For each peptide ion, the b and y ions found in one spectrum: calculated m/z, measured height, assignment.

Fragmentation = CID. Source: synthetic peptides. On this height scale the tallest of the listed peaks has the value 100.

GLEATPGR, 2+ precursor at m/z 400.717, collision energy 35
(171.113, 57) "b(2)"
(175.119, 9) "y(1)"
(215.624, 1) "y(4)++"
(232.140, 2) "y(2)"
(251.143, 1) "y(5)++"
(300.155, 38) "b(3)"
(315.664, 81) "y(6)++"
(329.193, 79) "y(3)"
(371.193, 49) "b(4)"
(372.206, 7) "y(7)++"
(430.241, 76) "y(4)"
(472.240, 56) "b(5)"
(501.278, 100) "y(5)"
(569.293, 3) "b(6)"
(626.314, 7) "b(7)"
(630.321, 79) "y(6)"

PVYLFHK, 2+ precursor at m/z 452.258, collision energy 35
(147.113, 2) "y(1)"
(197.128, 28) "b(2)"
(284.172, 2) "y(2)"
(354.197, 1) "y(5)++"
(360.192, 9) "b(3)"
(379.205, 3) "b(6)++"
(403.732, 1) "y(6)++"
(431.240, 8) "y(3)"
(473.276, 5) "b(4)"
(544.324, 11) "y(4)"
(620.344, 3) "b(5)"
(707.388, 100) "y(5)"
(757.403, 13) "b(6)"
(806.456, 10) "y(6)"

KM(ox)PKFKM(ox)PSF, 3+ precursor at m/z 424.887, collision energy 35
(166.086, 54) "y(1)"
(187.099, 1) "b(3)++"
(251.146, 3) "b(4)++"
(253.118, 5) "y(2)"
(276.138, 17) "b(2)"
(324.681, 4) "b(5)++"
(350.171, 10) "y(3)"
(373.190, 4) "b(3)"
(386.689, 45) "y(6)++"
(388.728, 8) "b(6)++"
(450.736, 4) "y(7)++"
(462.246, 4) "b(7)++"
(497.206, 11) "y(4)"
(499.262, 27) "y(8)++"
(501.285, 13) "b(4)"
(510.772, 2) "b(8)++"
(554.288, 100) "b(9)++"
(572.780, 26) "y(9)++"
(625.301, 11) "y(5)"
(648.354, 3) "b(5)"
(772.370, 7) "y(6)"
(776.449, 1) "b(6)"
(900.465, 1) "y(7)"
(923.484, 1) "b(7)"
(997.518, 1) "y(8)"

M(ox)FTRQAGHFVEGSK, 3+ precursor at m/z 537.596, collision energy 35
(234.145, 3) "y(2)"
(260.142, 1) "y(5)++"
(291.166, 9) "y(3)"
(295.111, 2) "b(2)"
(333.676, 1) "y(6)++"
(340.663, 4) "b(5)++"
(376.181, 2) "b(6)++"
(396.159, 3) "b(3)"
(402.206, 15) "y(7)++"
(404.692, 3) "b(7)++"
(420.209, 4) "y(4)"
(430.717, 5) "y(8)++"
(466.235, 4) "y(9)++"
(473.222, 26) "b(8)++"
(519.277, 100) "y(5)"
(530.265, 3) "y(10)++"
(546.756, 6) "b(9)++"
(552.260, 2) "b(4)"
(596.290, 10) "b(10)++"
(608.315, 4) "y(11)++"
(658.839, 16) "y(12)++"
(660.811, 10) "b(11)++"
(666.346, 24) "y(6)"
(680.318, 5) "b(5)"
(689.322, 9) "b(12)++"
(732.838, 16) "b(13)++"
(751.356, 4) "b(6)"
(803.405, 3) "y(7)"
(808.377, 10) "b(7)"
(860.426, 4) "y(8)"
(931.463, 1) "y(9)"
(945.436, 3) "b(8)"
(1191.573, 1) "b(10)"

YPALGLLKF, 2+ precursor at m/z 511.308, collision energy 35
(166.086, 12) "y(1)"
(260.678, 1) "y(4)++"
(261.123, 19) "b(2)"
(289.189, 1) "y(5)++"
(294.181, 15) "y(2)"
(332.160, 14) "b(3)"
(345.731, 1) "y(6)++"
(381.250, 1) "y(7)++"
(407.265, 8) "y(3)"
(428.768, 8) "b(8)++"
(429.776, 100) "y(8)++"
(445.245, 16) "b(4)"
(502.266, 25) "b(5)"
(520.349, 2) "y(4)"
(577.371, 44) "y(5)"
(615.350, 13) "b(6)"
(690.455, 21) "y(6)"
(728.434, 55) "b(7)"
(761.492, 54) "y(7)"
(856.529, 31) "b(8)"
(858.545, 21) "y(8)"

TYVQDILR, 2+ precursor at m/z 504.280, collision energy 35
(175.119, 4) "y(1)"
(258.661, 1) "y(4)++"
(265.118, 42) "b(2)"
(288.203, 7) "y(2)"
(322.690, 1) "y(5)++"
(364.187, 14) "b(3)"
(372.224, 15) "y(6)++"
(401.287, 5) "y(3)"
(453.756, 4) "y(7)++"
(492.245, 5) "b(4)"
(516.314, 17) "y(4)"
(607.272, 3) "b(5)"
(644.373, 44) "y(5)"
(720.356, 3) "b(6)"
(743.441, 100) "y(6)"
(833.440, 3) "b(7)"
(906.504, 1) "y(7)"

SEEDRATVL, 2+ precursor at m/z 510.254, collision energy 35
(217.082, 15) "b(2)"
(231.170, 23) "y(2)"
(309.130, 1) "b(5)++"
(332.218, 3) "y(3)"
(346.124, 5) "b(3)"
(395.172, 8) "b(7)++"
(403.255, 6) "y(4)"
(444.707, 100) "b(8)++"
(461.151, 5) "b(4)"
(559.356, 4) "y(5)"
(617.253, 6) "b(5)"
(674.383, 8) "y(6)"
(688.290, 11) "b(6)"
(789.337, 49) "b(7)"
(803.426, 31) "y(7)"
(888.406, 62) "b(8)"

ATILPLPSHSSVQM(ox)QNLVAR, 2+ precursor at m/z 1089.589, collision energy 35
(345.224, 1) "y(3)"
(399.260, 2) "b(4)"
(458.309, 1) "y(4)"
(496.313, 3) "b(5)"
(509.290, 1) "b(10)++"
(572.352, 2) "y(5)"
(581.306, 2) "y(10)++"
(602.340, 1) "b(12)++"
(609.397, 4) "b(6)"
(624.822, 1) "y(11)++"
(666.370, 1) "b(13)++"
(693.351, 4) "y(12)++"
(700.410, 5) "y(6)"
(706.450, 1) "b(7)"
(736.867, 1) "y(13)++"
(739.887, 1) "b(14)++"
(785.394, 43) "y(14)++"
(793.482, 1) "b(8)"
(841.936, 2) "y(15)++"
(847.445, 4) "y(7)"
(860.938, 19) "b(16)++"
(890.462, 100) "y(16)++"
(917.480, 1) "b(17)++"
(930.541, 6) "b(9)"
(947.004, 28) "y(17)++"
(975.504, 7) "y(8)"
(1002.533, 1) "b(19)++"
(1017.573, 6) "b(10)"
(1074.572, 3) "y(9)"
(1104.605, 1) "b(11)"
(1161.604, 7) "y(10)"
(1203.673, 3) "b(12)"
(1248.636, 13) "y(11)"
(1331.732, 2) "b(13)"
(1385.695, 5) "y(12)"
(1472.727, 3) "y(13)"
(1478.767, 2) "b(14)"
(1569.780, 36) "y(14)"
(1606.826, 1) "b(15)"
(1682.864, 2) "y(15)"
(1720.869, 1) "b(16)"
(1779.917, 18) "y(16)"
(1833.953, 2) "b(17)"
(1893.001, 1) "y(17)"
(1933.021, 2) "b(18)"

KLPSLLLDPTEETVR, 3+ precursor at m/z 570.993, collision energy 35
(175.119, 1) "y(1)"
(242.186, 11) "b(2)"
(252.642, 1) "y(4)++"
(270.181, 1) "b(5)++"
(274.187, 3) "y(2)"
(317.164, 2) "y(5)++"
(326.723, 4) "b(6)++"
(339.239, 2) "b(3)"
(375.235, 6) "y(3)"
(383.265, 18) "b(7)++"
(416.214, 100) "y(7)++"
(426.271, 2) "b(4)"
(440.779, 26) "b(8)++"
(473.727, 30) "y(8)++"
(489.305, 5) "b(9)++"
(504.278, 16) "y(4)"
(530.269, 13) "y(9)++"
(539.355, 15) "b(5)"
(539.829, 15) "b(10)++"
(586.812, 7) "y(10)++"
(604.350, 9) "b(11)++"
(633.320, 14) "y(5)"
(652.439, 38) "b(6)"
(668.872, 7) "b(12)++"
(686.870, 1) "y(12)++"
(719.395, 3) "b(13)++"
(734.368, 7) "y(6)"
(735.396, 13) "y(13)++"
(765.523, 23) "b(7)"
(768.930, 3) "b(14)++"
(791.938, 1) "y(14)++"
(831.421, 42) "y(7)"
(880.550, 57) "b(8)"
(946.448, 18) "y(8)"
(977.603, 1) "b(9)"
(1059.532, 2) "y(9)"
(1078.651, 1) "b(10)"
(1172.616, 1) "y(10)"
(1207.693, 1) "b(11)"

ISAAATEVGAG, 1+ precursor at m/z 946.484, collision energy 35
(303.166, 1) "y(4)"
(343.198, 1) "b(4)"
(414.235, 2) "b(5)"
(432.209, 1) "y(5)"
(515.282, 3) "b(6)"
(533.257, 5) "y(6)"
(604.294, 3) "y(7)"
(644.325, 18) "b(7)"
(675.331, 3) "y(8)"
(743.393, 51) "b(8)"
(746.368, 4) "y(9)"
(800.415, 29) "b(9)"
(833.400, 1) "y(10)"
(871.452, 100) "b(10)"